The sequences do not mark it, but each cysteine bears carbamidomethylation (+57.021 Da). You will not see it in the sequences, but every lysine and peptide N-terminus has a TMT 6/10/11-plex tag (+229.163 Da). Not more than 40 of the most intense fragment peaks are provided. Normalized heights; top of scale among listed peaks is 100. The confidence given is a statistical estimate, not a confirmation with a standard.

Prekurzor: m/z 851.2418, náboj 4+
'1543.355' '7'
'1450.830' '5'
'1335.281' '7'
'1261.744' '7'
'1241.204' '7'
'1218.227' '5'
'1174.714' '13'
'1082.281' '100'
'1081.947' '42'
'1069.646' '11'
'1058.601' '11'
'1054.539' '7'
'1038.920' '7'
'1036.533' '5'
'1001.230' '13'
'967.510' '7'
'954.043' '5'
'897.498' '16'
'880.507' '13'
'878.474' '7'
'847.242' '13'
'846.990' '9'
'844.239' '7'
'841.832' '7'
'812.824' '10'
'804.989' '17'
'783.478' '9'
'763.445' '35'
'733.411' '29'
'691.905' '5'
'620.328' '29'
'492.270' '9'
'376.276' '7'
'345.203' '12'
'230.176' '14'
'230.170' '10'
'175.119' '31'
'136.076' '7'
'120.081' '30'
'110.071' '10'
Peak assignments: y1 +R (175.119), y7 (763.445), y8 +D (878.474), y10(2+) +FK (691.905), y12(2+) +LL (804.989), y15(2+) +GKD (1069.646), y17(2+) +PL (1174.714), y17(3+) (783.478), y18(2+) +S (1218.227), y19(2+) +S (1261.744), y20(2+) +F (1335.281), b2 +DF (492.270), b3 +Q (620.328), b4 +L (733.411), b6 +FS (967.510), b7 +S (1054.539), b12(2+) (897.498), b13(2+) +L (954.043), b17(3+) (880.507), b21(3+) (1001.230), b22(3+) +L (1038.920), b7-18 (1036.533), precursor-17(4+) (846.990), imm(F) (120.081), whole tag (230.170), precursor-17(4+) iso1 (847.242)
Best match: DFQLFSSPLGKDLLFKDSAFGLLR
Probability: 99%
Close rivals: none found
PTMs: only the fixed ones
Calculated mass: 3400.9367 Da
Precursor mass error: +0.4 ppm
Share of listed intensity explained: 59%
Bonds covered: 15 of 23
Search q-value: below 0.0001
Protein: Serotransferrin (Tf, Q921I1)
Position in protein: 300-323
Species: Mus musculus
Order not fixed by the main ion series: D1-F2, P8-L9, G10-D12, F15-K16, S18-G21

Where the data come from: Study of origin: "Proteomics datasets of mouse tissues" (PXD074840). The sample derives from Mus musculus. Digested with trypsin. Fragmentation: HCD; instrument: Orbitrap Exploris 240.